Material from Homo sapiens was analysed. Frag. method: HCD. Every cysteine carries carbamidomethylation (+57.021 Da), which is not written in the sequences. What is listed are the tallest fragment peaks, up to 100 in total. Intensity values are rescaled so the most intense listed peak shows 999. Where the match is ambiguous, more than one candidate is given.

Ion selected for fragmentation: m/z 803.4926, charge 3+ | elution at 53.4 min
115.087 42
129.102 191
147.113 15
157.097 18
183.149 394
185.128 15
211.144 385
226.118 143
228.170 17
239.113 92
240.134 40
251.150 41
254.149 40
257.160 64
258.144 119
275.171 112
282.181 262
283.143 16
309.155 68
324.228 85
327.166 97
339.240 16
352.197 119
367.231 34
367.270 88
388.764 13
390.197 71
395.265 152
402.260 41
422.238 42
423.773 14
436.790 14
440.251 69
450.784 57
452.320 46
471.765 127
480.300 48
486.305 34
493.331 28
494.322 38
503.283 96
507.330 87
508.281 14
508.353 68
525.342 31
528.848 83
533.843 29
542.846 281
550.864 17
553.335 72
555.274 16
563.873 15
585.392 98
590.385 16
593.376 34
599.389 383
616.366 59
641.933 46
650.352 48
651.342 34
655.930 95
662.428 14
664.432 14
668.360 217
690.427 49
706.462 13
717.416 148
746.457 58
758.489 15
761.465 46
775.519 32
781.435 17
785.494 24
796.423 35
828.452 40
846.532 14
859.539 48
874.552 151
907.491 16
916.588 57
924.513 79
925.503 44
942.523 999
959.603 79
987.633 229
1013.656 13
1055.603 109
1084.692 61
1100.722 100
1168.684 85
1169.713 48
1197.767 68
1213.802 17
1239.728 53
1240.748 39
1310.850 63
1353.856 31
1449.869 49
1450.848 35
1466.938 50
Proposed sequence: PRLLKTHLPLALLPQTLLDQK (99%)
Modifications: none | Calculated mass: 2407.4679 Da | Bond coverage: 12 of 20 | Measured neutral mass: 2407.456 Da
Peak assignments: 129.102 [y1-18] | 147.113 [y1] | 257.160 [y2-18] | 258.144 [y2-17] | 275.171 [y2] | 282.181 [internal-PLA] | 309.155 [internal-PQT-18] | 324.228 [internal-LPL] | 327.166 [internal-PQT] | 352.197 [internal-THL] | 390.197 [y3] | 395.265 [internal-LPLA] | 423.773 [b7^2] | 440.251 [internal-LPQT] | 471.765 [y8^2] | 503.283 [y4] | 553.335 [internal-PQTLL] | 616.366 [y5] | 668.360 [internal-PQTLLD] | 717.416 [y6] | 828.452 [y7-17] | 846.532 [b7] | 924.513 [y8-18] | 925.503 [y8-17] | 942.523 [y8] | 959.603 [b8] | 1055.603 [y9] | 1168.684 [y10] | 1239.728 [y11] | 1353.856 [b12] | 1449.869 [y13] | 1466.938 [b13]